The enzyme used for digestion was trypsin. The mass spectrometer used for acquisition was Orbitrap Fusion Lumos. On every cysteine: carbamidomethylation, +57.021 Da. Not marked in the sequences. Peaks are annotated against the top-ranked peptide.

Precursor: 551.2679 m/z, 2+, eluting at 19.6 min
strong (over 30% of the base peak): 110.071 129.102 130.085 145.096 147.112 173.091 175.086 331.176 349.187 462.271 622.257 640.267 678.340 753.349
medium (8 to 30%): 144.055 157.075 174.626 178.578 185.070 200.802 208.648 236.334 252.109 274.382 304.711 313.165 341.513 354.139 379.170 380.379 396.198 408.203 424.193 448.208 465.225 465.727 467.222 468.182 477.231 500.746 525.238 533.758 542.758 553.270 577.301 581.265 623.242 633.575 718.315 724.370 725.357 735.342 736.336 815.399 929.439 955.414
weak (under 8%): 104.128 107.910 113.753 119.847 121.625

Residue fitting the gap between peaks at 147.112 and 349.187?
For a gap of 202.075, the match is tryptophan (W) with oxidation, with residue mass 202.074.

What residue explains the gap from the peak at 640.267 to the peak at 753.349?
gap=113.082; residue=leucine or isoleucine (L/I); residue mass=113.084

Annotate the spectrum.
y1 (147.112) | y2 (349.187) | y3 (462.271) | y4 (577.301) | y5 (678.340) | y6 (815.399) | y6++ (408.203) | y7 (929.439) | y7++ (465.225) | y8++ (500.746) | b2 (173.091) | b4 (424.193) | b5 (525.238) | b6 (640.267) | b7 (753.349) | b8 (955.414) | y1-H2O (129.102) | y1-NH3 (130.085) | y2-H2O (331.176) | b6-H2O (622.257) | b6-NH3 (623.242) | b7-H2O (735.342) | b7-NH3 (736.336) | a2 (145.096) | a4 (396.198) | a7 (725.357) | parent-NH3++ (542.758) | internal NH (252.109) | internal HTD (354.139) | internal HTDI (467.222) | internal NHTD (468.182) | immonium H (110.071) | y7++ isotope (465.727)

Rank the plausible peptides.
TANHTDIW(ox)K
Chance of being right: 0.90
Alternatives: -

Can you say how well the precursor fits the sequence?
theoretical_mz=551.2698; error=-3.5 ppm.